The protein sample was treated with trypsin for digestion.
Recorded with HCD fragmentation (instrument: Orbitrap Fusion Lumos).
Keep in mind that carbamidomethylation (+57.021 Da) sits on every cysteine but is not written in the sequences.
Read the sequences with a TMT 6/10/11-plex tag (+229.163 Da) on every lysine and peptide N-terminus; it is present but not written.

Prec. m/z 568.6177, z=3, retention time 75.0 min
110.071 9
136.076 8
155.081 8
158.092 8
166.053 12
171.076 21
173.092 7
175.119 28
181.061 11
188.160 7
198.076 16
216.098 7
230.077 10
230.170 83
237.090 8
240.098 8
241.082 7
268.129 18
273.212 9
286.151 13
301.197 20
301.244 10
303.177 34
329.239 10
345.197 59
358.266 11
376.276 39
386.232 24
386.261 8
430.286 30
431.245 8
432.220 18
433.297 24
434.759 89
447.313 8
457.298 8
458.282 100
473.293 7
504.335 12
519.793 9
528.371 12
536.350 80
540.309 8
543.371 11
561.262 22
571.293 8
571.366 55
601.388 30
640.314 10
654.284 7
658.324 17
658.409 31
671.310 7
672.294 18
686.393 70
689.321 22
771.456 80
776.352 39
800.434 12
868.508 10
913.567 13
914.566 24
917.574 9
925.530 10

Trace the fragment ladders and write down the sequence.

A precursor at m/z 568.6177 with charge 3+ means a neutral mass of 1702.831 Da.

y ladder from the C-terminus, baseline water + proton = 19.018:
y1 175.119: +156.101 = R
y2 303.177: +128.058 = Q
y3 432.220: +129.043 = E
y4 561.262: +129.042 = E
y5 689.321: +128.059 = Q
y6 776.352: +87.031 = S
Step from the final y ion to the whole peptide (MH+): 927.49 = a gap that this step does not resolve

b series read N-terminus first; origin at a proton (1.007):
b1 345.197: +344.190 = D with the terminal +229.16
b2 458.282: +113.085 = L/I
b3 571.366: +113.084 = L/I
b4 686.393: +115.027 = D
b5 800.434: +114.041 = N

From b 800.434, y 776.352 and the neutral mass: 128.06 = Q

DLLDNQSQEEQR, calculated mass 1702.832 Da, is the peptide that was matched. Caveat: nothing in these steps tells L from I.

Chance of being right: 99%
Peaks accounted for: 158.092 -> y1-NH3, 175.119 -> y1, 230.170 -> cleaved tag, 286.151 -> y2-NH3, 303.177 -> y2, 345.197 -> b1, 430.286 -> a2, 432.220 -> y3, 458.282 -> b2, 543.371 -> a3, 561.262 -> y4, 571.366 -> b3, 671.310 -> y5-H2O, 672.294 -> y5-NH3, 686.393 -> b4, 689.321 -> y5, 776.352 -> y6, 800.434 -> b5